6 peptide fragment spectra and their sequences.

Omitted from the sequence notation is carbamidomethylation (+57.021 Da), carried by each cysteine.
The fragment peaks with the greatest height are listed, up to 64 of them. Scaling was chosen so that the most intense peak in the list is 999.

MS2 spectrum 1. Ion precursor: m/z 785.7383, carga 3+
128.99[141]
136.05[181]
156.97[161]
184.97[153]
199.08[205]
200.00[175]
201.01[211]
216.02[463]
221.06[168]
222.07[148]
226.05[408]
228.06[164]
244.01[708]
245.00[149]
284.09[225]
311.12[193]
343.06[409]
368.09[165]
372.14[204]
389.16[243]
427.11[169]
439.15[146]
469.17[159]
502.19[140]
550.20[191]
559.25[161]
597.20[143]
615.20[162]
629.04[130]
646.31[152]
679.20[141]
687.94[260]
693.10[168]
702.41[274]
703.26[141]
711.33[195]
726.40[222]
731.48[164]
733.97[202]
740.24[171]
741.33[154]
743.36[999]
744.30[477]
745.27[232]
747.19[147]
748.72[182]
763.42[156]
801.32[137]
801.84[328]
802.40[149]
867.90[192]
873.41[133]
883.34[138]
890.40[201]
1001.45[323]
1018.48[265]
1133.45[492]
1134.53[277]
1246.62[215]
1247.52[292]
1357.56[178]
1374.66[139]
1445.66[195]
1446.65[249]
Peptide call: NEVTFYGVAQIDQFPSGINKK (high)
Mass error: +1.0 ppm; Organism: Trichodesmium erythraeum
Peak labels:
128.99  y1-H2O
136.05  Imm-Y
216.02  a2
226.05  b2-H2O
244.01  b2
343.06  b3
372.14  y3-NH3 or y7++
389.16  y3
427.11  b4-NH3
502.19  y4
559.25  y5
646.31  y6
687.94  y12++
743.36  y7
744.30  y7 iso1
801.84  y15++
873.41  y8-NH3
883.34  y16++
890.40  y8
1001.45  y9-NH3
1018.48  y9
1133.45  y10
1134.53  y10 iso1
1246.62  y11
1374.66  y12
1445.66  y13

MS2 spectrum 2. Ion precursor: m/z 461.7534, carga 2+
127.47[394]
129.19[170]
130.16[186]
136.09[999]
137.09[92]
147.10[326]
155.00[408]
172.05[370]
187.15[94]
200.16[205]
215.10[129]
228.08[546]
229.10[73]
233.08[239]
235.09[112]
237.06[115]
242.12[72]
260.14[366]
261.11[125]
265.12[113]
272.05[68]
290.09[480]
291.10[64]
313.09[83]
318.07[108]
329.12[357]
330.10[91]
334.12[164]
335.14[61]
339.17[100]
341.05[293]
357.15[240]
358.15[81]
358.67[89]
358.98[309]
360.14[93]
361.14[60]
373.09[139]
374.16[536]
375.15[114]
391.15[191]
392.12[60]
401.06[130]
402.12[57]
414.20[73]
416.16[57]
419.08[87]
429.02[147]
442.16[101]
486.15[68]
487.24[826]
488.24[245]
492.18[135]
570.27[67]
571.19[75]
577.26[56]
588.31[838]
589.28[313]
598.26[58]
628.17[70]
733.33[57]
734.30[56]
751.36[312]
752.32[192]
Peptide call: GNYTLNIK (high)
Mass error: +0.3 ppm
Peak labels:
136.09  Imm-Y
147.10  y1
155.00  b2-NH3
172.05  b2
242.12  y2-H2O
260.14  y2
318.07  b3-NH3
357.15  y3-NH3
358.15  y3-NH3 iso1
374.16  y3
375.15  y3 iso1
419.08  b4-NH3
487.24  y4
488.24  y4 iso1
570.27  y5-H2O
588.31  y5
589.28  y5 iso1
733.33  y6-H2O
751.36  y6
752.32  y6 iso1

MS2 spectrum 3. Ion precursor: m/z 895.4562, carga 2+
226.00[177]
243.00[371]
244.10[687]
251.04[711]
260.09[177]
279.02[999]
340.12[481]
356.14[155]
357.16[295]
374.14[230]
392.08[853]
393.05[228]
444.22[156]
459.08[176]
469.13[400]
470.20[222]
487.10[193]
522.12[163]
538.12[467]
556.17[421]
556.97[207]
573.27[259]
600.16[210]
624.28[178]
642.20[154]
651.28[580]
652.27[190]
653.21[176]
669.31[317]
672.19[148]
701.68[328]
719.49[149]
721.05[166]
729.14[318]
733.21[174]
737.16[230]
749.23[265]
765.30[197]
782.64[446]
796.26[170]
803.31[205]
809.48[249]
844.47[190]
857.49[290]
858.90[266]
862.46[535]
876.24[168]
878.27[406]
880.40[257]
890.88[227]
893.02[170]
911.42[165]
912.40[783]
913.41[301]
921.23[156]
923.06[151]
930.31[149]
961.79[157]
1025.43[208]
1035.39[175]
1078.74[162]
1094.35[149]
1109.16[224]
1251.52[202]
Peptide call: DYLMQNIPLEESIPK (high)
Mass error: +0.6 ppm; Organism: Trichodesmium erythraeum
Peak labels:
226.00  y2-H2O
244.10  y2
251.04  a2
279.02  b2
340.12  y3-NH3
357.16  y3
374.14  b3-H2O
392.08  b3
393.05  b3 iso1
444.22  y4
573.27  y5
651.28  b5
652.27  b5 iso1
737.16  a6
765.30  b6
878.27  b7
912.40  y8
913.41  y8 iso1
1025.43  y9

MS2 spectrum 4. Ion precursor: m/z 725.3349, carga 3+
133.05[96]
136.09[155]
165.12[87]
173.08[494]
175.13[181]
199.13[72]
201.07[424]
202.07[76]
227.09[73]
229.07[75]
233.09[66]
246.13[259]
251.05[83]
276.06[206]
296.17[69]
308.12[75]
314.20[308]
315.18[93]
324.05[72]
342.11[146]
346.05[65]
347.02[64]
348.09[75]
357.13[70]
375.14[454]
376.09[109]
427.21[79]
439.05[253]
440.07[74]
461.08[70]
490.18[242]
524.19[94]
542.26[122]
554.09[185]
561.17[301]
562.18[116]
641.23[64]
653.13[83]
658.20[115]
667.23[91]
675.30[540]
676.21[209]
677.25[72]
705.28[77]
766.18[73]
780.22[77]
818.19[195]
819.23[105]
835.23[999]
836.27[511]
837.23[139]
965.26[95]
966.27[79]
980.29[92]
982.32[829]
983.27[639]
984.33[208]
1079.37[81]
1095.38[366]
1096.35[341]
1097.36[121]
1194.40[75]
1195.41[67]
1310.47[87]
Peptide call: SLLLDYCDVLFCNADEAR (high)
Mass error: +0.4 ppm; Organism: Trichodesmium erythraeum
Peak labels:
136.09  Imm-Y
173.08  a2
175.13  y1
201.07  b2
229.07  y2-NH3
246.13  y2
296.17  b3-H2O
314.20  b3
357.13  y3-H2O
375.14  y3
376.09  y3 iso1
427.21  b4
490.18  y4
524.19  b5-H2O
542.26  b5
561.17  y5
562.18  y5 iso1
658.20  y6-NH3
675.30  y6
676.21  y6 iso1
705.28  b6
818.19  y7-NH3
819.23  y7-NH3 iso1
835.23  y7
836.27  y7 iso1
965.26  b16++ or y8-NH3
980.29  b8
982.32  y8
983.27  y8 iso1
1079.37  b9
1095.38  y9
1194.40  y10
1195.41  y10 iso1

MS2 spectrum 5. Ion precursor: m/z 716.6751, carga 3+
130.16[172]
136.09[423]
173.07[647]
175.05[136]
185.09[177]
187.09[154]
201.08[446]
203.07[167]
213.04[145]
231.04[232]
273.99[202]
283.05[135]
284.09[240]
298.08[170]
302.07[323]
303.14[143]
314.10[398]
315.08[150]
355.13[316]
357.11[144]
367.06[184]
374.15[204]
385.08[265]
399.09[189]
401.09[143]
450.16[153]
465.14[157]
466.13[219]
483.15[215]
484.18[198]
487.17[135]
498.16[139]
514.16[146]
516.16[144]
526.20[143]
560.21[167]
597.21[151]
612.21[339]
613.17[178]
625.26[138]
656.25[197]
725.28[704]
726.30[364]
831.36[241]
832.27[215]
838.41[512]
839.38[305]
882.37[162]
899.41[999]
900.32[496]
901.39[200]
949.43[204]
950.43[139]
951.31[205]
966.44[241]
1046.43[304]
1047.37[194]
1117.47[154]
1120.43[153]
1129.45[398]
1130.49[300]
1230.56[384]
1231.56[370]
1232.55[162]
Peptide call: DGETEADSLTYQILEQHAK (high)
Mass error: +0.8 ppm; Organism: Trichodesmium erythraeum
Peak labels:
136.09  Imm-Y
173.07  b2
201.08  y2-NH3
273.99  a3
284.09  b3-H2O
302.07  b3
355.13  y3
385.08  b4-H2O
465.14  y4-H2O
466.13  y4-NH3
483.15  y4
514.16  b5-H2O
516.16  y13+++
612.21  y5
613.17  y5 iso1
725.28  y6
726.30  y6 iso1
838.41  y7
839.38  y7 iso1
949.43  y8-NH3
950.43  y8-NH3 iso1
966.44  y8
1129.45  y9
1130.49  y9 iso1
1230.56  y10
1231.56  y10 iso1

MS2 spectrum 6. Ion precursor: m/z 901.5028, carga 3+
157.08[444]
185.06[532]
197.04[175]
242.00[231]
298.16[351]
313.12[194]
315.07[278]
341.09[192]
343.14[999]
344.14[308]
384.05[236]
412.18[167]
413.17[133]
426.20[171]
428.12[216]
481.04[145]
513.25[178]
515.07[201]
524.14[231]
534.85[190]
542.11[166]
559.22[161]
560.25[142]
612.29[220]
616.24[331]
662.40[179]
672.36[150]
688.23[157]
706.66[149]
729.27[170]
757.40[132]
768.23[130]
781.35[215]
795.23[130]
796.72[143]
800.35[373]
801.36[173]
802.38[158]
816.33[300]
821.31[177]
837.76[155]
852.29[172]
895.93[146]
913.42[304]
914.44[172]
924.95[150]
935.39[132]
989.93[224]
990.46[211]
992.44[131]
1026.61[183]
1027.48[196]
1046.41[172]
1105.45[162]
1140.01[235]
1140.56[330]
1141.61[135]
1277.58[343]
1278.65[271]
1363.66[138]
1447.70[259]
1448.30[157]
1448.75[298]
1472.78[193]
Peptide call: IALQADLMGASALGLHNILALTGDPVK (high)
Mass error: +1.1 ppm; Organism: Trichodesmium erythraeum
Peak labels:
157.08  a2
185.06  b2
298.16  b3
343.14  y3
426.20  b4
515.07  y5 or y15-H2O+++
612.29  b6
616.24  y6
729.27  y7
781.35  y15++
800.35  y8
801.36  y8 iso1
816.33  y16++
895.93  y18++ or b18++
913.42  y9 or b9
989.93  y20++
1026.61  y10
1046.41  y21++
1140.56  y11
1141.61  y11 iso1
1277.58  y12
1447.70  y14

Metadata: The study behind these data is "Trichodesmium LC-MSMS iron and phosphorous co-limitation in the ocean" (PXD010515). Sample from Trichodesmium erythraeum IMS101. Sample details: strain: IMS101. Peptides were generated by digestion with trypsin. MS/MS acquired on Orbitrap Fusion. Fragment masses are of low resolution, good to about 0.5 m/z.